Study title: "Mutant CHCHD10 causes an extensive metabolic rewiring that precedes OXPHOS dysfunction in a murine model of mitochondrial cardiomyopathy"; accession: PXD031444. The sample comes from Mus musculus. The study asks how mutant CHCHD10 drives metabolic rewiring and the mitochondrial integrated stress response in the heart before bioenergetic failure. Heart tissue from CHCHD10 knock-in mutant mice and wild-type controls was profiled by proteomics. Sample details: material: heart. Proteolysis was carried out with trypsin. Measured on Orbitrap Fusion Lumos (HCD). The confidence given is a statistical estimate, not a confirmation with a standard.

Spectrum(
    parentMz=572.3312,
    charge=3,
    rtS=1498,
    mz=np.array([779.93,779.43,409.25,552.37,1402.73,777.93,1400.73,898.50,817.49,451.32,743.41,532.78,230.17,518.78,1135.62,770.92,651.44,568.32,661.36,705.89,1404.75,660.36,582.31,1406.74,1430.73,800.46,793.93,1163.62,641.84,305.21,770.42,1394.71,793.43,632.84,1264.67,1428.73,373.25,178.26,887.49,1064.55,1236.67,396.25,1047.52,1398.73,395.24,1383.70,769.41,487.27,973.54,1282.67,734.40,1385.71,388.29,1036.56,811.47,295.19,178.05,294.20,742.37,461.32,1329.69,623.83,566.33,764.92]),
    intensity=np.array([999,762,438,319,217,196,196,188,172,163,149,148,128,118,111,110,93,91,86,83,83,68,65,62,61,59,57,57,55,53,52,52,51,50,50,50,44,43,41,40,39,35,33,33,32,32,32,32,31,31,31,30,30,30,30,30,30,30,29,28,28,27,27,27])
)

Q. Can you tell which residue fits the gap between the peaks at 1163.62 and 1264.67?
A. Taking the difference yields 101.05, in agreement with threonine (T), residue mass 101.05.

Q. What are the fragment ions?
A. y1 +K[+304.2071] = 451.32, y2 +T = 552.37, y3 +V = 651.44, y4 +C[+57.0215] = 811.47, y5 +S = 898.50, b1 +[+304.2071]-R = 461.32, b2^2 +Q = 295.19, b4 +LD = 817.49, b4^2 = 409.25, b6 +SC[+57.0215] = 1064.55, b6^2 = 532.78, b7 +V = 1163.62, b7^2 = 582.31, b8 +T = 1264.67, b8^2 = 632.84, b4-NH3 = 800.46, b5-NH3 = 887.49, b6-NH3 = 1047.52, b8-H2O^2 = 623.83, a6 = 1036.56, a7 = 1135.62, a8 = 1236.67, parent-H2O^3 = 566.33, intact tag = 305.21

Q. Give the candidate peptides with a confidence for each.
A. [+304.2071]-RQLDSC[+57.0215]VTK[+304.2071]
Estimated confidence: 99%

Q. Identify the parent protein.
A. Protein FAM136A (Fam136a, Q9CR98), residues 105 to 113.

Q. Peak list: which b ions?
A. b1, b2, b4, b6, b7 and b8.

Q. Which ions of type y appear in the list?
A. y1, y2, y3, y4 and y5.

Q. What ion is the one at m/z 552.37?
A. The ion observed at m/z 552.37 is y2. It represents the last 2 residues (TK), charge 1+.